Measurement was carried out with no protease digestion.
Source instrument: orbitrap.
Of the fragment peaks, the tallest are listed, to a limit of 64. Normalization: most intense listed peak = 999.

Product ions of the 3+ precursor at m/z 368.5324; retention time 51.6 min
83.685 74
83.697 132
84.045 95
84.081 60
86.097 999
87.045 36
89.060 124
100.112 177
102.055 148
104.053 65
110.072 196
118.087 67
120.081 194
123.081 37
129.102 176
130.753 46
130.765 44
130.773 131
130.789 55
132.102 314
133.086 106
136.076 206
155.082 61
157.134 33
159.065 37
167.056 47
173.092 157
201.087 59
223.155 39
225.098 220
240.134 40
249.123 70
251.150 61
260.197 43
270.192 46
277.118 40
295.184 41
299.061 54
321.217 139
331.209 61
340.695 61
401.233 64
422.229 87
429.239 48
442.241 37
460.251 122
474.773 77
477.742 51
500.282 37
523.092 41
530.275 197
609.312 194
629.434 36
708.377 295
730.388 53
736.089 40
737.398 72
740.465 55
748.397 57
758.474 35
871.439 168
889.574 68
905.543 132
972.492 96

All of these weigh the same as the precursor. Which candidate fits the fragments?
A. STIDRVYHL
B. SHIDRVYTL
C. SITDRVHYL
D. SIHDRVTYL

Option: B; peptide: SHIDRVYTL.

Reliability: very likely, 95%
Fragment matches: Imm-L/I at 86.097; Imm-H at 110.072; y1+ at 132.102; Imm-Y at 136.076; internal HI-CO at 223.155; b2+ at 225.098; internal HI at 251.150; b8-H2O++ at 477.742; b5+ at 609.312; b6+ at 708.377; y6-H2O+ at 748.397; b7+ at 871.439; b8+ at 972.492